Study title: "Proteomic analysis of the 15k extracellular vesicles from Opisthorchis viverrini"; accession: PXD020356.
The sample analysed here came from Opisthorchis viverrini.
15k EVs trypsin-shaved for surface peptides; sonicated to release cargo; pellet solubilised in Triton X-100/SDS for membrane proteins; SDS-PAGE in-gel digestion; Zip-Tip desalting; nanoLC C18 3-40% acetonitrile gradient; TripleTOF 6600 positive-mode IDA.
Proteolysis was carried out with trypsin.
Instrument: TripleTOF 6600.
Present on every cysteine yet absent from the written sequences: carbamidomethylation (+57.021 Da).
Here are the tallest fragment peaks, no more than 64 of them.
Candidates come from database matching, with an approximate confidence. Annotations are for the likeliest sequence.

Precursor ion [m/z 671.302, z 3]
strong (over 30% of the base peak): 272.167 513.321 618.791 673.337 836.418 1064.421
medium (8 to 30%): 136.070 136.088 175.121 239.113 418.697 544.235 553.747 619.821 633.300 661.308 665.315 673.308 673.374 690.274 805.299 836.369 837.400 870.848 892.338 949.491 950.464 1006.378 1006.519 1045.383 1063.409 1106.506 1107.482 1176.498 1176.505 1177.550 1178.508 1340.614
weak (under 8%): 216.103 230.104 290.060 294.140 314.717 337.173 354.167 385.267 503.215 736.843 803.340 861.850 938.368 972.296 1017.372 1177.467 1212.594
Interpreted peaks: [(175.12, "y1"), (272.17, "y2"), (513.32, "y4"), (673.34, "y5"), (337.17, "y5++"), (836.42, "y6"), (949.49, "y7"), (1006.52, "y8"), (690.27, "b7"), (805.30, "b8"), (892.34, "b9"), (1006.38, "b11"), (1063.41, "b12"), (1176.50, "b13"), (1045.38, "b12-H2O"), (861.85, "b17-H2O++")]
Top hit: GKDTCAGDSGGGLYCQLPR, confident
Elemental formula: C81H130N26O30S2; Calculated monoisotopic mass: 2010.8888 Da; Matched intensity: 45%; Cleavages seen: 10 of 18; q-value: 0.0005; Precursor neutral mass: 2010.884 Da; Order not fixed by the main ion series: G1-G7, Q16-L17